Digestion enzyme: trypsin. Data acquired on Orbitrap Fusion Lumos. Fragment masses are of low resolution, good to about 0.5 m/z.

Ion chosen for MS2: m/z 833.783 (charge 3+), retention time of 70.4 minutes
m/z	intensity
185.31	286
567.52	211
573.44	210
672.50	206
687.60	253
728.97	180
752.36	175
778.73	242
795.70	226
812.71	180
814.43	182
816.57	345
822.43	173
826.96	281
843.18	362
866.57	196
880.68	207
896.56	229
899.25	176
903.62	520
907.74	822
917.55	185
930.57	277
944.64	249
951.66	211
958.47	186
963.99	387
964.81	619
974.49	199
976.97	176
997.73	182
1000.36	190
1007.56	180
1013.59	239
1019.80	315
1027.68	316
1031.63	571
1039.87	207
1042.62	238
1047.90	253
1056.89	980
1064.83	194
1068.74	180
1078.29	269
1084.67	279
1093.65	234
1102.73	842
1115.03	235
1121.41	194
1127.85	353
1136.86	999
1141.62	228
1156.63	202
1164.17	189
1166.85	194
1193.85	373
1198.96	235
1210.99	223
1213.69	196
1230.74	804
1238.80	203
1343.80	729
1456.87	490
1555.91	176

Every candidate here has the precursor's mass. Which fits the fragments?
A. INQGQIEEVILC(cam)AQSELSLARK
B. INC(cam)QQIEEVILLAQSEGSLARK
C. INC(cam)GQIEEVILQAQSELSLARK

INC(cam)GQIEEVILQAQSELSLARK, candidate C. Matched b and y ions stand at 7 for A, 3 for B and 22 for C.

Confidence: confident
Marked peaks: 687.60 y6+, 816.57 y7+, 903.62 y8+, 1031.63 y9+, 1102.73 y10+, 1230.74 y11+, 1343.80 y12+, 672.50 y12++, 1456.87 y13+, 728.97 y13++, 1555.91 y14+, 778.73 y14++, 843.18 y15++, 907.74 y16++, 1056.89 y19++, 1136.86 y20++, 1193.85 y21++, 573.44 b5+, 1156.63 b10+, 1013.59 y9-H2O+, 1084.67 y10-H2O+, 1213.69 y11-NH3+, 1127.85 y20-H2O++